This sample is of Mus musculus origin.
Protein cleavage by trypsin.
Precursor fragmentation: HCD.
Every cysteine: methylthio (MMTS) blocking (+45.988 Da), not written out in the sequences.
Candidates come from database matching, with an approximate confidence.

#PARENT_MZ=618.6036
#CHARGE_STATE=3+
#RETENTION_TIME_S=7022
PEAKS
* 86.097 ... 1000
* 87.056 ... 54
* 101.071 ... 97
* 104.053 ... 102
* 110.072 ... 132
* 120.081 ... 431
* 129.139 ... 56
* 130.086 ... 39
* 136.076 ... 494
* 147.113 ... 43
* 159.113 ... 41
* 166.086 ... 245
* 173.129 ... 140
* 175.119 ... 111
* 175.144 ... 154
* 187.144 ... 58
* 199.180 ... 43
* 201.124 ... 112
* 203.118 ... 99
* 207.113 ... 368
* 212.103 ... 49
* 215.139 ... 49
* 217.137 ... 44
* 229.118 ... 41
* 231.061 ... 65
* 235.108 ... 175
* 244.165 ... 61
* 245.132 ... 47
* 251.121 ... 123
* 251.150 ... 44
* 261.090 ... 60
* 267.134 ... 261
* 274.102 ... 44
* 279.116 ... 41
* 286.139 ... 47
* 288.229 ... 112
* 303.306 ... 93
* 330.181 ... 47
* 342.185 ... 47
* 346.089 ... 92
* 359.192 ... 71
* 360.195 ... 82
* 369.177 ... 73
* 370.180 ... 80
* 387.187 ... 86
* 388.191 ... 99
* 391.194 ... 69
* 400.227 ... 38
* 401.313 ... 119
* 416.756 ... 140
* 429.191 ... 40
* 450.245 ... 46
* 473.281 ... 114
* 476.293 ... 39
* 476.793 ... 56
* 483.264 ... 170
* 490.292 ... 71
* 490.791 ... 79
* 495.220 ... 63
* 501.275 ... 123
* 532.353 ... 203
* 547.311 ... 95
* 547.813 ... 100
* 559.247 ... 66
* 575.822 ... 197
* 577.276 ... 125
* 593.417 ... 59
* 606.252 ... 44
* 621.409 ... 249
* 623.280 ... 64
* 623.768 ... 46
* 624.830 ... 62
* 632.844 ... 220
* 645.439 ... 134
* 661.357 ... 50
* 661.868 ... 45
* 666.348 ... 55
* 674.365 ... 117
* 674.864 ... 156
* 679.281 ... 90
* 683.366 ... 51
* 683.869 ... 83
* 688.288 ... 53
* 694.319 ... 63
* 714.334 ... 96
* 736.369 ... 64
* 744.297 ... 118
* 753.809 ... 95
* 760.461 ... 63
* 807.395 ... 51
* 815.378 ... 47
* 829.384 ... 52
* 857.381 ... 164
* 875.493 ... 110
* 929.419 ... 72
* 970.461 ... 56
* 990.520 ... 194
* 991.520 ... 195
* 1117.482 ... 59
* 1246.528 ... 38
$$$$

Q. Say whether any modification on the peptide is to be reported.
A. The answer is no.

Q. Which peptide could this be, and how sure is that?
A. ISFMEEGMNTHWTDR
Confidence: 0.99

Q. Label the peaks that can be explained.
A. {"y1 +R": 175.119, "y3 +TD": 391.194, "y4 +W": 577.276, "y5 +H": 714.334, "y6 +T": 815.378, "y7 +N": 929.419, "y9 +GM": 1117.482, "y9^2": 559.247, "y10 +E": 1246.528, "y10^2": 623.768, "y11^2 +E": 688.288, "y12^2 +M": 753.809, "b2 +IS": 201.124, "y11-18^2": 679.281, "b3-18": 330.181, "a2": 173.129, "imm(L/I)": 86.097, "imm(N)": 87.056, "imm(M)": 104.053, "imm(H)": 110.072, "imm(F)": 120.081}

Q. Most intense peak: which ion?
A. At m/z 86.097 the ion is imm(L/I), which denotes the immonium ion of leucine or isoleucine.